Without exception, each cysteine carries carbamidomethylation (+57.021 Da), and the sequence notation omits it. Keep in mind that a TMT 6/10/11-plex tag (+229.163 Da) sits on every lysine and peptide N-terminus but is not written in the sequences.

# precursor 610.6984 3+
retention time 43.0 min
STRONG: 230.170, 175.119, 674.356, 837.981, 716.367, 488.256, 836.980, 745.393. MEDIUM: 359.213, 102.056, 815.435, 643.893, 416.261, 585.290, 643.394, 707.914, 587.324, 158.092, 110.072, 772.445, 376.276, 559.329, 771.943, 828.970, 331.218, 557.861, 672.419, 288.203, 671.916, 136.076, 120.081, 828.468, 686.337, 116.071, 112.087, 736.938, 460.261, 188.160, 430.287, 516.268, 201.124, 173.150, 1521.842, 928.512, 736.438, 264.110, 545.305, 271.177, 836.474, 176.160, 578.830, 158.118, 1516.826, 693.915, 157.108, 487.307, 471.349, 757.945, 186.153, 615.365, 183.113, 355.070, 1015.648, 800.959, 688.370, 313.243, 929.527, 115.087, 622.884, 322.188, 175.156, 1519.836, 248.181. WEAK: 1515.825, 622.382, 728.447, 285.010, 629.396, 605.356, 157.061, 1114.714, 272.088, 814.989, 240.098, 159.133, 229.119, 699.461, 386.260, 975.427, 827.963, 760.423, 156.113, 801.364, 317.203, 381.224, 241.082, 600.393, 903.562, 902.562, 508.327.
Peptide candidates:
1. EEVEVLKEQIR [secure]
Monoisotopic mass: 1829.0664 Da | Mass error: +3.8 ppm | Matched intensity: 55% | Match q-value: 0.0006 | Neutral mass: 1829.073 Da | Order not shown by the fragments: none
Interpreted peaks: [(102.056, "immonium E"), (112.087, "immonium R-NH3"), (157.108, "y1-H2O"), (158.092, "y1-NH3"), (175.119, "y1"), (230.170, "whole tag"), (271.177, "y2-NH3"), (288.203, "y2"), (331.218, "a1"), (359.213, "b1"), (416.261, "y3"), (460.261, "a2"), (488.256, "b2"), (508.327, "y6++"), (545.305, "y4"), (557.861, "y7++"), (559.329, "a3"), (587.324, "b3"), (600.393, "internal-LKE"), (615.365, "internal-KEQ"), (622.382, "y8++"), (622.884, "y8++ isotope"), (643.394, "b7++"), (643.893, "b7++ isotope"), (671.916, "y9++"), (672.419, "y9++ isotope"), (688.370, "a4"), (699.461, "internal-EVLK"), (707.914, "b8++"), (716.367, "b4"), (728.447, "internal-LKEQ"), (736.438, "y10++"), (736.938, "y10++ isotope"), (771.943, "b9++"), (772.445, "b9++ isotope"), (815.435, "b5"), (902.562, "y5"), (903.562, "y5 isotope"), (928.512, "b6"), (1015.648, "y6"), (1114.714, "y7")]

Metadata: Taxon: Mus musculus. Conditions of this sample: strain: C57BL/6 background; material: tibialis anterior muscle; health: mixed: healthy and Duchenne muscular dystrophy models; time: 16 weeks of age; multiplexed genotypes: wild type, mdx, mdx52 (3 mice each); fraction: IEF fraction 46. The peptides result from digestion with trypsin. Note that the data were acquired on Q Exactive with HCD fragmentation.